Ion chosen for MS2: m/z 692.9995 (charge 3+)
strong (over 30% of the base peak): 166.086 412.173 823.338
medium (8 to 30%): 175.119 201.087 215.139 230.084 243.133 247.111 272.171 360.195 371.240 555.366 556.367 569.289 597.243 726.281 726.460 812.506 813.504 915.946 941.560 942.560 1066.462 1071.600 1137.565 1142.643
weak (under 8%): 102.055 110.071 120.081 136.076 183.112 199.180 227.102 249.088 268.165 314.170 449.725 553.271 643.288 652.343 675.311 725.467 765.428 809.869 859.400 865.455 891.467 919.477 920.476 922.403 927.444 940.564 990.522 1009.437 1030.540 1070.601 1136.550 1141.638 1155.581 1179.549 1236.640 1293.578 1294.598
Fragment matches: 175.12 = y1, 597.24 = y4, 726.28 = y5, 823.34 = y6, 412.17 = y6^2, 922.40 = y7, 1009.44 = y8, 1066.46 = y9, 1179.55 = y10, 1293.58 = y11, 809.87 = y14^2, 859.40 = y15^2, 915.95 = y16^2, 247.11 = b2, 360.20 = b3, 449.73 = b8^2, 1155.58 = b11, 183.11 = b2-CH4SO, 1137.57 = b11-H2O, 569.29 = b11-H2O^2, 1236.64 = b12-H2O, 227.10 = int. PE, 102.06 = imm(E), 110.07 = imm(H), 120.08 = imm(F)
Proposed peptides:
- VM[+15.9949]LVSTHNLGSVPEFC[+57.0215]DR | secure, 99%
Mods: oxidation on M2 and carbamidomethylation on C16 | Formula: C88H141N25O29S2 | Error: -0.1 ppm | Explained intensity: 49% | Backbone bonds with an ion: 12 of 17 | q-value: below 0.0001 | Residues whose order the peaks leave open: V1-M2, S5-H7, F15-D17

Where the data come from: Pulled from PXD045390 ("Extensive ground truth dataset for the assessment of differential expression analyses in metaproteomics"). Protease used: trypsin. The spectra come from Orbitrap Exploris 480, and fragmentation was by HCD.